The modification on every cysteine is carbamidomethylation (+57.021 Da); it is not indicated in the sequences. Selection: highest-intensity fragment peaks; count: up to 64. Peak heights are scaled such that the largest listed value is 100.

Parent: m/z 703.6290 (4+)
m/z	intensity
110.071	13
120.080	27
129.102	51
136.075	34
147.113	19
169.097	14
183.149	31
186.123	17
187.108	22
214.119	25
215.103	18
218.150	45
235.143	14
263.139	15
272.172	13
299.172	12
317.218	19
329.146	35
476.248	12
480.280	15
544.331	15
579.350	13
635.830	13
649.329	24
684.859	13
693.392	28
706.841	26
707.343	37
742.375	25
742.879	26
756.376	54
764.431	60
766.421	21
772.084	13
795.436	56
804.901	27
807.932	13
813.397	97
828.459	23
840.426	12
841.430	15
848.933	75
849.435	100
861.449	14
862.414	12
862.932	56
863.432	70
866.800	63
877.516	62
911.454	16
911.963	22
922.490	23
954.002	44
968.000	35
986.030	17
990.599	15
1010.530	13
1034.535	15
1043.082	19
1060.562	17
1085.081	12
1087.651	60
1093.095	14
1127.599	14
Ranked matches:
- GGVDVAQTLKLDYINVPILANVYVAK with a calcium ion in place of two protons (+37.947 Da) (unlocalised) - 0.90
Neutral mass: 2810.487 Da
Fragment annotation:
110.071	13	?
120.080	27	?
129.102	51	y1-H2O
136.075	34	imm. Y
147.113	19	y1
169.097	14	?
183.149	31	?
186.123	17	a3
187.108	22	int(VD-CO)
214.119	25	b3
215.103	18	int(VD)
218.150	45	y2
235.143	14	int(VY-CO)
263.139	15	int(VY)
272.172	13	?
299.172	12	int(VAQ)
317.218	19	y3
329.146	35	b4
476.248	12	int(NVYV)
480.280	15	y4
544.331	15	y10++
579.350	13	y5
635.830	13	?
649.329	24	?
684.859	13	?
693.392	28	y6
706.841	26	?
707.343	37	?
742.375	25	?
742.879	26	?
756.376	54	b14++
764.431	60	y7
766.421	21	?
772.084	13	?
795.436	56	y21+++
804.901	27	?
807.932	13	?
813.397	97	b15++
828.459	23	y22+++
840.426	12	?
841.430	15	?
848.933	75	?
849.435	100	?
861.449	14	?
862.414	12	?
862.932	56	b16++
863.432	70	b16++ iso1
866.800	63	y23+++
877.516	62	y8
911.454	16	b17++
911.963	22	b17++ iso1
922.490	23	?
954.002	44	?
968.000	35	b18++
986.030	17	y17++
990.599	15	y9
1010.530	13	?
1034.535	15	?
1043.082	19	?
1060.562	17	?
1085.081	12	?
1087.651	60	y10
1093.095	14	y19++
1127.599	14	?

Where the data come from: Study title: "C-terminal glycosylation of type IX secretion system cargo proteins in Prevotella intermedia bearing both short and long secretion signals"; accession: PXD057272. The sample under study is from Prevotella intermedia ATCC 25611 = DSM 20706. Sample conditions: strain: ATCC 25611; medium: brain-heart infusion and tryptic soy broth with hemin, vitamin K and cysteine; time: 24 h growth. Protein cleavage by trypsin. Tandem mass spectra were obtained on Orbitrap Fusion Lumos.